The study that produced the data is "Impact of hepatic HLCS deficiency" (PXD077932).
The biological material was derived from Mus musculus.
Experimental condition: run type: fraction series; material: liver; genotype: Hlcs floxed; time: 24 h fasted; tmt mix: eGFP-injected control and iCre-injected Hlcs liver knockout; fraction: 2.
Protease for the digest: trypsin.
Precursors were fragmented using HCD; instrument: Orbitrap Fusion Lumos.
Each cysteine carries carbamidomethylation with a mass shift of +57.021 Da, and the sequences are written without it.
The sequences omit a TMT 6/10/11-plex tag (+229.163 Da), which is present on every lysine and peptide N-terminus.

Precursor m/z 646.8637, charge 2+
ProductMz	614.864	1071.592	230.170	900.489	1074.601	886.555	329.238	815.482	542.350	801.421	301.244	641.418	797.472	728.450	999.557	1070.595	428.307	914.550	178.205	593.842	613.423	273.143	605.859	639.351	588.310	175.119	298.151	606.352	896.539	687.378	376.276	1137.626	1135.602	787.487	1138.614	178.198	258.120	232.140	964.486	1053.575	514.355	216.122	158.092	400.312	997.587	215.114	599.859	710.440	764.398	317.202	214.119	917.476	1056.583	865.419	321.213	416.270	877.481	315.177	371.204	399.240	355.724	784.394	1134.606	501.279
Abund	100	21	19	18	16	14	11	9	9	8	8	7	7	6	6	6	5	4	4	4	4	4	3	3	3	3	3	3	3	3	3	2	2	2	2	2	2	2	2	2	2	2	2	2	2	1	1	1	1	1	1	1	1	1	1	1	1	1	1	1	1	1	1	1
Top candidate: VVNVSSVM(+15.99)GR (prob. 99%)
Modifications: oxidation on M8
Calculated monoisotopic mass: 1291.7121 Da
Precursor mass error: +0.6 ppm
Intensity explained: 71%
Bonds covered: 9 of 9
Measured neutral mass: 1291.713 Da
Residues the ladder does not order: none
Peak annotations: y1 (175.12); y2 (232.14); y8 (865.42); y9 (964.49); b1 (329.24); b2 (428.31); b3 (542.35); b4 (641.42); b5 (728.45); b6 (815.48); b7 (914.55); y1-NH3 (158.09); y2-NH3 (215.11); y3-CH4SO (315.18); y5-CH4SO (501.28); y6-CH4SO (588.31); y7-CH4SO (687.38); y8-CH4SO (801.42); y9-CH4SO (900.49); b5-H2O (710.44); b6-H2O (797.47); b7-H2O (896.54); b8-CH4SO (997.59); a1 (301.24); a2 (400.31); a3 (514.36); a4 (613.42); a6 (787.49); a7 (886.56); prec-CH4SO^2+ (614.86); tag ion (230.17)